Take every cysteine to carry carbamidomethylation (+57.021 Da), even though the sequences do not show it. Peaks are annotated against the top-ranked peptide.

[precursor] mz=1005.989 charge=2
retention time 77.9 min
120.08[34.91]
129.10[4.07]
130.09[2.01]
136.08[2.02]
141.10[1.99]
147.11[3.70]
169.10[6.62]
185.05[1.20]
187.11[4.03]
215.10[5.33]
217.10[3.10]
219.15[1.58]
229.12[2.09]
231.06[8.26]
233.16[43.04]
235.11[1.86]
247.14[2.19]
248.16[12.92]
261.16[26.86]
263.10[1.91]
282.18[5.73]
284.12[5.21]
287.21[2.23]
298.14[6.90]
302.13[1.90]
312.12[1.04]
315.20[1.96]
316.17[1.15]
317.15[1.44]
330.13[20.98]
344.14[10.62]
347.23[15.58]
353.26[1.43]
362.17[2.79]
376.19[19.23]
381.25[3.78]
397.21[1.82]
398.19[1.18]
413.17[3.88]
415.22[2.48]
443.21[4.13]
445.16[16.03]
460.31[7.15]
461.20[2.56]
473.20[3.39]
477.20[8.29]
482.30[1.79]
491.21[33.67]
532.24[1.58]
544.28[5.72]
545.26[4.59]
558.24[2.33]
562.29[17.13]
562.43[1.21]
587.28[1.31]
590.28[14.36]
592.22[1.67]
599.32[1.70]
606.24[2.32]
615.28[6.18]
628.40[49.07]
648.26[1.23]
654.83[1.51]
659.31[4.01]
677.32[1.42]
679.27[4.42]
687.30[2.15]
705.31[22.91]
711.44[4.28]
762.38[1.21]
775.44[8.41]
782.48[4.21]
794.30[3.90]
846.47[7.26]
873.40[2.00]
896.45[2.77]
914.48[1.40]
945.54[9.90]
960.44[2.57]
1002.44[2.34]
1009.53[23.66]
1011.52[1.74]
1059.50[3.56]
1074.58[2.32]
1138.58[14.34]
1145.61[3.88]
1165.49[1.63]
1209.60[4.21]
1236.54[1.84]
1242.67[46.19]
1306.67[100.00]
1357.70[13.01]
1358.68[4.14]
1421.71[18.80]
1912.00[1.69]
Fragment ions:
147.11: y1+ +K
248.16: y2+ +T
347.23: y3+ +V
460.31: y4+ +L
628.40: y6+ +PA
775.44: y7+ +M(+15.99)
846.47: y8+ +A
1009.53: y9+ +Y
1138.58: y10+ +E
1209.60: y11+ +A
1306.67: y12+ +P
1421.71: y13+ +D
261.16: b2+ +FL
376.19: b3+ +D
491.21: b4+ +D
590.28: b5+ +V
705.31: b6+ +D
873.40: b8+ +PA
1002.44: b9+ +E
1165.49: b10+ +Y
1236.54: b11+ +A
129.10: y1-H2O+
130.09: y1-NH3+
711.44: y7-CH4SO+
782.48: y8-CH4SO+
945.54: y9-CH4SO+
1074.58: y10-CH4SO+
1145.61: y11-CH4SO+
1242.67: y12-CH4SO+
1357.70: y13-CH4SO+
473.20: b4-H2O+
687.30: b6-H2O+
233.16: a2+
562.29: a5+
677.32: a6+
141.10: PA-CO internal
169.10: PA internal
187.11: DV-CO internal
215.10: DV internal
229.12: LD internal
231.06: DD internal
235.11: YA internal
282.18: PAL internal
284.12: DPA internal
298.14: PAE internal
330.13: DDV internal
344.14: LDD internal
381.25: PALV internal
413.17: DPAE internal
443.21: LDDV internal
445.16: DDVD internal
461.20: PAEY internal
482.30: PALVT internal
532.24: PAEYA internal
679.27: PAEYAM(+15.99) internal
120.08: imm(F)
136.08: imm(Y)
First choice: FLDDVDPAEYAM(+15.99)PALVTK (0.99)
Modifications: oxidation on M12
Chemical formula: C91H139N19O30S
Calculated monoisotopic mass: 2009.9656 Da
Explained intensity: 88%
Cleavages seen: 15 of 17
Protein's organism: Drosophila melanogaster
Observed mass: 2009.963 Da

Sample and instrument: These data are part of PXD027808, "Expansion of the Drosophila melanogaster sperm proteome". Organism of origin: Drosophila melanogaster. Sample conditions: strain: w1118; material: sperm from seminal vesicles; time: 7 days old; medium: cornmeal medium. The enzyme used for digestion was trypsin. What were the spectra measured on? Q Exactive.